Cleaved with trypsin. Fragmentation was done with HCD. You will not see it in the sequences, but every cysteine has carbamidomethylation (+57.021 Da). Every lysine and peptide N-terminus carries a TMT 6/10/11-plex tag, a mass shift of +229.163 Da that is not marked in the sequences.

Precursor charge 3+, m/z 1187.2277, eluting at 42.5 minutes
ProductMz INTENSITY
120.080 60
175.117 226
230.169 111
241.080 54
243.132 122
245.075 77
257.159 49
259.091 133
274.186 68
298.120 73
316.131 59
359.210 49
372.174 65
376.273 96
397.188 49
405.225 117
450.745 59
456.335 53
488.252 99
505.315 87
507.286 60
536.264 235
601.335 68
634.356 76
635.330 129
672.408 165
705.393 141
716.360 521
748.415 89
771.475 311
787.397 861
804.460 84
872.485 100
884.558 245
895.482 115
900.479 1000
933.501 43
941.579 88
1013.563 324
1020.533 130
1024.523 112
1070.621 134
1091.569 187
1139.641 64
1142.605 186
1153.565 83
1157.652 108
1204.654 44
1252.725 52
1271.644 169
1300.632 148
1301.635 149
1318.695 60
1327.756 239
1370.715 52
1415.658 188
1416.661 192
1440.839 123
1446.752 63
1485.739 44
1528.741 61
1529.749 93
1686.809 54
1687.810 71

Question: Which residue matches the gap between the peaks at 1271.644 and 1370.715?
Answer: The match is valine (V): gap 99.071, residue mass 99.068.

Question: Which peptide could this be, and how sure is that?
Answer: EELDAIIEEVDEDGSGTIDFEEFLVMMVR
Estimated confidence: near certain, 99%

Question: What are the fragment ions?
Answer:
m/z 900.479: b6
m/z 787.397: b5
m/z 716.360: b4
m/z 1013.563: b7
m/z 536.264: y4
m/z 175.117: y1
m/z 1416.661: y11 isotope
m/z 1415.658: y11
m/z 1142.605: b8
m/z 1271.644: b9
m/z 1301.635: y10 isotope
m/z 1300.632: y10
m/z 259.091: int. EE
m/z 635.330: y5
m/z 243.132: int. EL
m/z 405.225: y3
m/z 895.482: y7
m/z 1024.523: y8
m/z 230.169: cleaved tag
m/z 872.485: a6
m/z 488.252: b2
m/z 1529.749: y12 isotope
m/z 748.415: y6
m/z 1153.565: y9
m/z 245.075: int. DE
m/z 1687.810: y14 isotope
m/z 274.186: y2
m/z 601.335: b3
m/z 372.174: int. IEE
m/z 1528.741: y12
m/z 120.080: imm(F)
m/z 241.080: int. EE-H2O
m/z 1686.809: y14
m/z 1370.715: b10
m/z 257.159: y2-NH3
m/z 359.210: b1
m/z 1485.739: b11

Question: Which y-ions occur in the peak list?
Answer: y1, y2, y3, y4, y5, y6, y7, y8, y9, y10, y11, y12 and y14.

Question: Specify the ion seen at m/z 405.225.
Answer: Peak m/z 405.225 -> y3: the last 3 residues (MVR), charge 1+.

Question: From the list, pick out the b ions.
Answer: b1, b2, b3, b4, b5, b6, b7, b8, b9, b10 and b11.